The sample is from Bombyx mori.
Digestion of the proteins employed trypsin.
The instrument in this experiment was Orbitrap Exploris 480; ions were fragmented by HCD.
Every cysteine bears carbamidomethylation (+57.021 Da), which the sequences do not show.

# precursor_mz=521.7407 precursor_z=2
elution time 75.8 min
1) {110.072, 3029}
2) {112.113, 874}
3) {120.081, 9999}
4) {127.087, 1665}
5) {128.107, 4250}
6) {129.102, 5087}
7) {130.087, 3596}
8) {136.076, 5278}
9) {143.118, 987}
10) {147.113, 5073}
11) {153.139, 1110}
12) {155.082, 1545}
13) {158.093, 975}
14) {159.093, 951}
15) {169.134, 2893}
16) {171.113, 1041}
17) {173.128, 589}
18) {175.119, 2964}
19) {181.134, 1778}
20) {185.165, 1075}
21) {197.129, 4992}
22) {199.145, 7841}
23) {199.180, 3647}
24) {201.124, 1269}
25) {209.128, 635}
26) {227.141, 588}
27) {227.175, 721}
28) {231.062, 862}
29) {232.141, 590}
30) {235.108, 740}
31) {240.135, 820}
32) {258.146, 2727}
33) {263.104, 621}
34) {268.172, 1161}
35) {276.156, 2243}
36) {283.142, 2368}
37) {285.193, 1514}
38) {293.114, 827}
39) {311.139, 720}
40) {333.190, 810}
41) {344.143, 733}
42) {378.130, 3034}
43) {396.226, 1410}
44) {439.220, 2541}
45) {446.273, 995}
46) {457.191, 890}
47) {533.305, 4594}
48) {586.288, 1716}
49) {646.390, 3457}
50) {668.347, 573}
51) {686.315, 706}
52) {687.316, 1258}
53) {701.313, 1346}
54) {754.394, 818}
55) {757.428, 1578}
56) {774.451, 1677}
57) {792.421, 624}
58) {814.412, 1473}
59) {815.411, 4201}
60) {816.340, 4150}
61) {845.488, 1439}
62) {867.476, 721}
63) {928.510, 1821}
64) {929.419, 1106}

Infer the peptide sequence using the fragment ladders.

Charge 2+ and m/z 521.7407 put the neutral mass of the precursor at 1041.467 Da.

Series: y; read from: C-terminus; start: water plus a proton (19.018):
y1 147.113: +128.095 = K
y2 276.156: +129.043 = E
y3 439.220: +163.064 = Y
y4 586.288: +147.068 = F
y5 701.313: +115.025 = D
y6 816.340: +115.027 = D
y7 929.419: +113.079 = L/I
Delta mass, final y ion to intact peptide (MH+): 113.06 = A with the terminal +42.01

b-ion series, N-terminus onward, starting at 1.007 (a proton):
b 227.141: +226.134 = a stretch of undetermined residues
b 457.191: +230.050 = maybe D + D

Spectrum assigned to [Acetyl]-ALDDFYEK (calc. 1041.465 Da). Telling L from I takes more than these masses.

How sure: 0.85
Peak identities:
y1: 147.113
y2: 276.156
y3: 439.220
y4: 586.288
y5: 701.313
y6: 816.340
y7: 929.419
b2: 227.141
b4: 457.191
y1-H2O: 129.102
y1-NH3: 130.087
y2-H2O: 258.146
b2-H2O: 209.128
a2: 199.145
int(LDD): 344.143
int(DDF): 378.130
F immonium: 120.081
Y immonium: 136.076